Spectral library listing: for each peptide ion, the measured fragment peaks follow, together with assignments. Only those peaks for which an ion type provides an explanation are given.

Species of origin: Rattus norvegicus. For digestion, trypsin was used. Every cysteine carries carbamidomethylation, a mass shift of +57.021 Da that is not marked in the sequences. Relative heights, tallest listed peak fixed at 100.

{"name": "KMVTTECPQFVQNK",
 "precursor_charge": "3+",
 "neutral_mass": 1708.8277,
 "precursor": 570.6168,
 "Mz": [101.071,102.055,120.081,129.102,130.086,133.043,147.113,244.129,261.155,359.212,371.205,372.187,373.187,389.216,422.221,430.735,488.283,543.297,561.307,635.350,690.348,746.383,850.379,860.462],
 "rel_int": [16.53,20.79,28.27,100.00,37.08,68.81,71.08,9.83,29.73,11.69,18.41,17.08,22.78,15.62,9.99,13.08,24.53,9.65,8.84,24.40,12.24,10.66,10.53,24.51],
 "label": ["imm Q","imm E","imm F","y1-H2O","y1-NH3","imm C(cam)","y1","y2-NH3","y2","b3","y3-H2O","y3-NH3","internal PQF","y3","y7-NH3^2","y7^2","y4","b5-H2O","b5","y5","b6","y6-NH3","b7","y7"]}
Est. probability: 99%

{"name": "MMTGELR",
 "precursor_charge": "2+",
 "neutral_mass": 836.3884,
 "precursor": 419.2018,
 "Mz": [102.055,104.053,112.087,141.066,158.092,159.076,175.119,187.072,215.085,233.095,235.093,263.088,271.176,288.119,288.203,401.204,417.245,457.240,474.267,558.285,575.315,688.343,706.354],
 "rel_int": [5.95,100.00,4.47,3.44,15.11,11.96,37.33,4.86,3.56,5.80,39.88,7.13,18.56,18.37,57.66,4.55,3.52,4.59,19.04,6.45,84.16,15.97,38.43],
 "label": ["imm E","imm M","imm R-NH3","internal TG-H2O","y1-NH3","internal TG","y1","internal GE","internal MT-H2O","internal MT","a2","b2","y2-NH3","internal TGE","y2","internal TGEL","y3","y4-NH3","y4","y5-NH3","y5","y6-H2O","y6"]}
Est. probability: 99%

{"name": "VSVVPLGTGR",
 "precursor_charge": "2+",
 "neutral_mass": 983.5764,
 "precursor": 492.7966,
 "Mz": [112.087,158.093,159.113,169.097,171.149,175.119,183.149,187.108,199.144,211.144,215.114,268.166,286.176,300.677,373.183,390.210,503.294,582.338,583.318,600.347,699.415,798.482,885.516],
 "rel_int": [2.91,4.36,14.07,10.06,9.50,11.96,12.19,24.89,3.62,6.24,3.85,60.84,15.45,13.49,2.84,13.31,9.82,5.51,7.78,100.00,14.31,6.03,7.83],
 "label": ["imm R-NH3","y1-NH3","a2","b2-H2O","internal VV-CO","y1","internal PL-CO","b2","internal VV","internal PL","y2-NH3","b3-H2O","b3","y6^2","y4-NH3","y4","y5","y6-H2O","y6-NH3","y6","y7","y8","y9"]}
Est. probability: 99%

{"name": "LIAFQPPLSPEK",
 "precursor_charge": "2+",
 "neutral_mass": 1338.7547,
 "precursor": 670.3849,
 "Mz": [101.071,120.081,129.102,147.113,183.149,185.128,191.118,195.113,199.180,211.144,219.113,227.103,227.175,258.145,276.134,280.166,298.176,298.212,308.197,347.171,373.208,395.229,439.242,442.230,460.239,621.323,749.418,767.429,877.476,878.463,1113.596],
 "rel_int": [20.03,35.40,4.32,6.88,5.89,3.71,21.37,3.86,83.54,3.83,18.91,5.71,61.72,3.92,12.52,6.02,6.45,25.88,8.76,10.47,30.54,27.39,4.12,3.81,17.86,5.83,8.35,100.00,4.08,10.31,8.28],
 "label": ["imm Q","imm F","y1-H2O","y1","internal PL-CO","internal IA","internal AF-CO","internal PP","a2","internal PL","internal AF","internal PE","b2","y2-H2O","internal FQ","internal PLS-H2O","internal PLS","b3","internal PPL","internal AFQ","y3","internal PPLS","y8-H2O^2","y4-H2O","y4","internal PPLSPE","y7-H2O","y7","y8-H2O","y8-NH3","y10"]}
Est. probability: 99%